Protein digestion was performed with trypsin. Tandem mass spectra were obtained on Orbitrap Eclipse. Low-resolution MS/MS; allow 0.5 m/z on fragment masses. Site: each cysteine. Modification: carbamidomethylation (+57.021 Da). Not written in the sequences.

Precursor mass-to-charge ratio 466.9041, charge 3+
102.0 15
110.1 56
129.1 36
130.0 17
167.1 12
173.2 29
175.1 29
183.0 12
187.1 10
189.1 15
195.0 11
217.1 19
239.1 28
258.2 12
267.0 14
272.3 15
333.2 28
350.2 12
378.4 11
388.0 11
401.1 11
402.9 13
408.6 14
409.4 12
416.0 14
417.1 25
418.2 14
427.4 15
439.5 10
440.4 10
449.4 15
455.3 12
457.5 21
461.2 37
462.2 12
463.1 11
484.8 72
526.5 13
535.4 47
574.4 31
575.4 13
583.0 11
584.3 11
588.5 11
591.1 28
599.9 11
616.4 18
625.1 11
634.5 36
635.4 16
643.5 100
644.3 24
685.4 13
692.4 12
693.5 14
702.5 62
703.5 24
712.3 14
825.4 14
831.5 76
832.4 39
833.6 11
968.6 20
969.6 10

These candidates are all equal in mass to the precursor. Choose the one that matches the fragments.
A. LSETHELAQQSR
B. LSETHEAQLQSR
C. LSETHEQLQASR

The answer is C.

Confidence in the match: 99%
Assignments: imm(H) at 110.1 | a2 at 173.2 | y1 at 175.1 | y3 at 333.2 | y8^2 at 484.8 | y9^2 at 535.4 | y5 at 574.4 | y5 isotope at 575.4 | y10^2 at 599.9 | y11-H2O^2 at 634.5 | y11^2 at 643.5 | y6-NH3 at 685.4 | y6 at 702.5 | y6 isotope at 703.5 | b7 at 825.4 | y7 at 831.5 | y7 isotope at 832.4 | y8 at 968.6 | y8 isotope at 969.6